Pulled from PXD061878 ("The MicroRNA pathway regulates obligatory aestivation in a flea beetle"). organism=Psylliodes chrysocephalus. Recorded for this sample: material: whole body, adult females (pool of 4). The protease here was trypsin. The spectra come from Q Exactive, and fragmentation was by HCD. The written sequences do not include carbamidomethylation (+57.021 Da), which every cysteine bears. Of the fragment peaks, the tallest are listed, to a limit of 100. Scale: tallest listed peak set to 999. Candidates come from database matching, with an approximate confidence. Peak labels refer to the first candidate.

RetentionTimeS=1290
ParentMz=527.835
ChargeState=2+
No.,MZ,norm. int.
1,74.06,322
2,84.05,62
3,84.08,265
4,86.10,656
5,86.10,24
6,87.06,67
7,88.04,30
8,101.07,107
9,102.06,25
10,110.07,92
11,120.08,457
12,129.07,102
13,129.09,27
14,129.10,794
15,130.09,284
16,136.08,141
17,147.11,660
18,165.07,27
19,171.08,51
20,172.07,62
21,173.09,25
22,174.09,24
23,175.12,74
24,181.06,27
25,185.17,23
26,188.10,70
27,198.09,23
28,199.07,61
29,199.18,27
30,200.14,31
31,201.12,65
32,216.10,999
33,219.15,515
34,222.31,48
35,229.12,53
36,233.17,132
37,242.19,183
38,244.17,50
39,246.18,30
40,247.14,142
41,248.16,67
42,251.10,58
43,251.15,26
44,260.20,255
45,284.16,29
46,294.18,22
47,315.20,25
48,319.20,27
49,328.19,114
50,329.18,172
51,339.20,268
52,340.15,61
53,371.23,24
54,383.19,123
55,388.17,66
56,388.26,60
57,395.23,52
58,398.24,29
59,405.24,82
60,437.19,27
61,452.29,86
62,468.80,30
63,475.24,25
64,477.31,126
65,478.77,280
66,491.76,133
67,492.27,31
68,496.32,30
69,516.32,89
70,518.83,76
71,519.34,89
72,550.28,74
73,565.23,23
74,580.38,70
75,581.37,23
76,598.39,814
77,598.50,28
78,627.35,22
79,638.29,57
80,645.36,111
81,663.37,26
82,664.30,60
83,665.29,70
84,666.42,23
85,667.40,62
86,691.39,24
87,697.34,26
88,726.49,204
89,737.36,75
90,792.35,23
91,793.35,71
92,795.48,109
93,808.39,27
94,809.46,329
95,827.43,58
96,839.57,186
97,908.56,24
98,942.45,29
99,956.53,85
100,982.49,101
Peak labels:
mz,ion
147.11,y1+ +K
260.20,y2+ +I
388.26,y3+ +Q
598.39,y5+ +PL
726.49,y6+ +K
839.57,y7+ +L
477.31,y8++ +N
216.10,b2+ +TN
329.18,b3+ +L
795.48,b7+
398.24,b7++
908.56,b8+ +I
129.10,y1-H2O+
130.09,y1-NH3+
242.19,y2-H2O+
371.23,y3-NH3+
581.37,y5-NH3+
468.80,y8-NH3++
198.09,b2-H2O+
199.07,b2-NH3+
74.06,a1+
188.10,a2+
518.83,p-H2O++
339.20,int. PLQ
452.29,int. PLQI
84.05,Q-NH3 immonium
84.08,K-NH3 immonium
86.10,L/I immonium
87.06,N immonium
101.07,Q immonium
519.34,p-H2O++ 13C
Likeliest peptide: TNLKPLQIK [99%]
Modifications: none; Molecular formula: C48H87N13O13; Calculated monoisotopic mass: 1053.6546 Da; Explained intensity: 58%; Backbone bonds with an ion: 7 of 8; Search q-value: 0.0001; Order not shown by the fragments: P5-L6